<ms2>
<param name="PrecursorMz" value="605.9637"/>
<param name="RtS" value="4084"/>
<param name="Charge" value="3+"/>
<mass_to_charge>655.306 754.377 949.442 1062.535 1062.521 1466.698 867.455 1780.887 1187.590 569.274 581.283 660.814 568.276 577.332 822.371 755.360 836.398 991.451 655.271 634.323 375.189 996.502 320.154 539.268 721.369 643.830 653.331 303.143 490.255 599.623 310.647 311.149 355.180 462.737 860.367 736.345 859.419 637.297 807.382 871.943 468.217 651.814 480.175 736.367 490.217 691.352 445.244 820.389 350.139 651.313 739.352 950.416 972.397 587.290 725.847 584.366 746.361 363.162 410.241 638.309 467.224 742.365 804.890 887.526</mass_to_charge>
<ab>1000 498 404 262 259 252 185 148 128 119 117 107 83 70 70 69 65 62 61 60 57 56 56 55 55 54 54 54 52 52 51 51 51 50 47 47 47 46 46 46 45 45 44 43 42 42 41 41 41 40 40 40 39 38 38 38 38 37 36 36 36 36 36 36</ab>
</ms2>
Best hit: VKGWDYAELVSTYER
Estimated probability: 90%
Error: -8.1 ppm
Explained intensity: 47%
Labelled peaks:
ion	m/z
b6++	375.189
y3+	467.224
y4+	568.276
b5-NH3+	569.274
y5-H2O+	637.297
y5+	655.306
y6-H2O+	736.367
y6+	754.377
b7+	820.389
y7+	867.455
b8+	949.442
y8+	996.502
b9+	1062.521

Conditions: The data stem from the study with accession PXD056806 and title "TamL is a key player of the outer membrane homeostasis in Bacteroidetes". Source species: Flavobacterium johnsoniae. Cleavage enzyme: trypsin. Measured on timsTOF Pro.